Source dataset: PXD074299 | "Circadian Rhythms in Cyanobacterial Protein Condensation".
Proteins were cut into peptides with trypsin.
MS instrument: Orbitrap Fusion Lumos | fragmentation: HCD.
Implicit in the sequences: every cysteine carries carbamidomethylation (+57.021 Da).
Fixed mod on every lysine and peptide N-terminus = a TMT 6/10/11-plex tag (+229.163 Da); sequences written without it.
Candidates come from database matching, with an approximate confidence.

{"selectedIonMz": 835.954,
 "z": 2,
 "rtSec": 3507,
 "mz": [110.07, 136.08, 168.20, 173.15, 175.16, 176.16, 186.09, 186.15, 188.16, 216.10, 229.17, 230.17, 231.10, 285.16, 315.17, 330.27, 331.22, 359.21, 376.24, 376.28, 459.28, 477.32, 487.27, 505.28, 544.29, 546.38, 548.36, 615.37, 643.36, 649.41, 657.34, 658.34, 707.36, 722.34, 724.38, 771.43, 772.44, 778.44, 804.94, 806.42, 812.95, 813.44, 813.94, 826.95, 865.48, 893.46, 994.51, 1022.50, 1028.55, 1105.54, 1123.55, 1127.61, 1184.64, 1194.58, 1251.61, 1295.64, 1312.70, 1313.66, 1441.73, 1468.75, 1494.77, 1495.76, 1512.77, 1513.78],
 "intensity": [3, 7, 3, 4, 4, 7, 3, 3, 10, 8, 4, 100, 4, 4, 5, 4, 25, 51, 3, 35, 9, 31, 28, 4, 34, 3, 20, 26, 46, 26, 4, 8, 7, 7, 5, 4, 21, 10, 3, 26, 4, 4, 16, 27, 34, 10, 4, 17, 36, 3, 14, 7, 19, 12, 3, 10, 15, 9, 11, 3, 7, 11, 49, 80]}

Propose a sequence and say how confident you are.
EQGVYSETATK
Est. probability: 0.99
Runners-up: none found

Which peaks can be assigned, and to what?
whole tag (230.17), b1 (359.21), b4 (643.36), y7 (1028.55), y1 (376.28), b3 (544.29), y6 (865.48), y2 (477.32), b2 (487.27), parent-H2O(2+) (826.95), a4 (615.37), b5 (806.42), y4 (649.41), a1 (331.22), y3 (548.36), y9 (1184.64), b7 (1022.50), y10 (1312.70), b8 (1123.55), b9 (1194.58), y5 (778.44), b10 (1295.64), b6 (893.46), a2 (459.28), y8 (1127.61), imm. Y (136.08), int ET (231.10), a7 (994.51), int QGV (285.16), b8-H2O (1105.54), int QG (186.09)

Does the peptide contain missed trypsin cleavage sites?
No.

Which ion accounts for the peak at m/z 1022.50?
You are looking at b7 at m/z 1022.50, which corresponds to the first 7 residues (EQGVYSE), charge 1+.